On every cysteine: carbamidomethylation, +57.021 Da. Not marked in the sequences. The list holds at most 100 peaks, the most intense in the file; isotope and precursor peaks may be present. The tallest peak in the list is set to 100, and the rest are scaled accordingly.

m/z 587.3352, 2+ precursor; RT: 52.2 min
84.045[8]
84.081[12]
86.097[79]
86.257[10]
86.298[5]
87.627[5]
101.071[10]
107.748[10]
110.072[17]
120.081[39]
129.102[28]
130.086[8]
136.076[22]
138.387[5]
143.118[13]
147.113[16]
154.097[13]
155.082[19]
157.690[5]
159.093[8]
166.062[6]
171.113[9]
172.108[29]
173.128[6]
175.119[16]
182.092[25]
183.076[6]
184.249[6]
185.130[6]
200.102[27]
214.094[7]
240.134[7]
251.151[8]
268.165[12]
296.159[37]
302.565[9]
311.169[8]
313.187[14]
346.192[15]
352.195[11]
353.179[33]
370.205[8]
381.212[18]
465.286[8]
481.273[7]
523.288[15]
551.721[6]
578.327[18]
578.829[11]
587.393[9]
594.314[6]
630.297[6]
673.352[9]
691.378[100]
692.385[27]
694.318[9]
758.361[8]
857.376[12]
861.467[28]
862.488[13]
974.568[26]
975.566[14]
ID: QALGLPAAASFK
Posterior probability: 99%
Alternative assignments: nothing close
Elemental formula: C54H88N14O15; Monoisotopic mass: 1172.6554 Da; Bond coverage: 8 of 11; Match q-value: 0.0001; Source protein: MGS-like domain-containing protein (ASPBRDRAFT_44222, A0A1L9UI06); Location: 253-264; Species: Aspergillus brasiliensis; Neutral mass: 1172.656 Da
Peak identities: imm(Q-NH3) at 84.045 | imm(K-NH3) at 84.081 | imm(L/I) at 86.097 | a1 at 101.071 | imm(F) at 120.081 | y1-H2O at 129.102 | y1-NH3 at 130.086 | internal LG-CO at 143.118 | y1 at 147.113 | internal LG at 171.113 | a2 at 172.108 | b2-H2O at 182.092 | b2-NH3 at 183.076 | internal AL at 185.130 | b2 at 200.102 | internal PAA at 240.134 | internal GLP at 268.165 | b3-NH3 at 296.159 | internal PAAA at 311.169 | b3 at 313.187 | y7++ at 346.192 | b4-H2O at 352.195 | b4-NH3 at 353.179 | b4 at 370.205 | y3 at 381.212 | b5-H2O at 465.286 | y5 at 523.288 | precursor-H2O++ at 578.327 | precursor-H2O++ M+1 at 578.829 | y6 at 594.314 | y7 at 691.378 | y7 M+1 at 692.385 | y9 at 861.467 | b10-H2O at 862.488 | y10 at 974.568 | y10 M+1 at 975.566

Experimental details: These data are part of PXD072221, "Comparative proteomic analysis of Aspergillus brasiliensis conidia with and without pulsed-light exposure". Taxon: Aspergillus brasiliensis CBS 101740. Recorded for this sample: strain: CBS 101740; material: conidia; treatment: pulsed light; dose: 1.24 J/cm2. Protease used: trypsin. Note that the instrument was Q Exactive HF.